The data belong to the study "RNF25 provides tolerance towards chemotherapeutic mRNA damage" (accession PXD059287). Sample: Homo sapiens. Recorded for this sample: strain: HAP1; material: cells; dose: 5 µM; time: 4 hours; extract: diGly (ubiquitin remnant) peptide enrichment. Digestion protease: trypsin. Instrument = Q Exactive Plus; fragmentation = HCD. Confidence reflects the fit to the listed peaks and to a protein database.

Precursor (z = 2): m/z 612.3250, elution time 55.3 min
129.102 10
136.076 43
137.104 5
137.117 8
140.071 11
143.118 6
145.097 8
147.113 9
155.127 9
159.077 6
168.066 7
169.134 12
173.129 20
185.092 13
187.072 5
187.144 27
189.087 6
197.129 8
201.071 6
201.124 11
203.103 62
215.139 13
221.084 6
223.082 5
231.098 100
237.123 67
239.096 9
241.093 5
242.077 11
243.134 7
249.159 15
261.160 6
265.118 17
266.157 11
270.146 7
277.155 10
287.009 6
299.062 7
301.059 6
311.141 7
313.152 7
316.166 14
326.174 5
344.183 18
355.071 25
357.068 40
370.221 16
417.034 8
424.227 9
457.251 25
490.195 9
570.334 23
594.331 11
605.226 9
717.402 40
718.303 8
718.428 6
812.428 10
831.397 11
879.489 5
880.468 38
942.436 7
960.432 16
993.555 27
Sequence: TELYFLSSQK(+8)
Match confidence: 0.99
Molecular formula: C50[13C]6H86N10[15N]2O18; Theoretical neutral mass: 1222.6325 Da; Intensity explained: 51%; Observed mass: 1222.635 Da
Peak identities:
136.08: imm. Y
137.12: y1-H2O
155.13: y1
173.13: internal LS-CO
201.12: internal LS
203.10: a2
215.14: internal EL-CO
231.10: b2
243.13: internal EL
261.16: internal FL
266.16: y2-NH3
277.16: y5-NH3^2
311.14: internal YF
326.17: b3-H2O
344.18: b3
370.22: y3
424.23: internal LYF
457.25: y4
570.33: y5
717.40: y6
880.47: y7
993.56: y8